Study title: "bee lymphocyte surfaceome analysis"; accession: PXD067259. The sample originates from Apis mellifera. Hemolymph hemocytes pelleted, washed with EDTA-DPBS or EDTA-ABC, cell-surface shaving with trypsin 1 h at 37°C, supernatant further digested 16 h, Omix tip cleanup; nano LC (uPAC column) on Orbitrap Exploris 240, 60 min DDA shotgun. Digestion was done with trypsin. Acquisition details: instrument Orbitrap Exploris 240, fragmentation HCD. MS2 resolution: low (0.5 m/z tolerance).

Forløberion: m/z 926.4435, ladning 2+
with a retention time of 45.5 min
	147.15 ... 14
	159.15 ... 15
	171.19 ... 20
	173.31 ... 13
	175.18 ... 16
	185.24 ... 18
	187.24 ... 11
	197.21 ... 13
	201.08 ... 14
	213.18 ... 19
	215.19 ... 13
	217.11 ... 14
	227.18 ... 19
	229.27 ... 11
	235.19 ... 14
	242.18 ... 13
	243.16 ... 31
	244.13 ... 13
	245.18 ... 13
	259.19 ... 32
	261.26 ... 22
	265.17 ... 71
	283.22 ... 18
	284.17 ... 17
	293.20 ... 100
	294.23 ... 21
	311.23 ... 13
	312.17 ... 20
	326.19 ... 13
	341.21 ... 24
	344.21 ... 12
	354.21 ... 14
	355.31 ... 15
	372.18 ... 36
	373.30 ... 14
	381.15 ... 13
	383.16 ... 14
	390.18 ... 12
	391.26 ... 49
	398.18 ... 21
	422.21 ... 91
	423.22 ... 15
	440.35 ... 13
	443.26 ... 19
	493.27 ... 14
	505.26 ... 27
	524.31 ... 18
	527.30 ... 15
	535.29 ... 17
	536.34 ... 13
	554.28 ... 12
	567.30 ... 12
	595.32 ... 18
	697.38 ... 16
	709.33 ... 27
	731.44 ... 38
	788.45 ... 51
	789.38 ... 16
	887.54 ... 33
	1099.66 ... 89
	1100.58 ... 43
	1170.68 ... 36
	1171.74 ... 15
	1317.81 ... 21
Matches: {"YEELFAPDVGPENPFK": "99%"}
Modified residues: none | Molecular formula: C87H122N18O27 | Matched intensity: 49% | Backbone bonds with an ion: 12 of 15 | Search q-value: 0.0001 | Protein: Pre-mRNA-processing factor 17 (413523, A0A7M7R996) | Residues: 82-97 | Taxon: Apis mellifera | Precursor neutral mass: 1850.872 Da
Peak annotations:
- 147.15: y1
- 265.17: a2
- 293.20: b2
- 294.23: y2
- 391.26: y3
- 422.21: b3
- 423.22: b3 M+1
- 505.26: y4
- 535.29: b4
- 731.44: y6
- 788.45: y7
- 789.38: y7 M+1
- 887.54: y8
- 1099.66: y10
- 1100.58: y10 M+1
- 1170.68: y11
- 1171.74: y11 M+1
- 1317.81: y12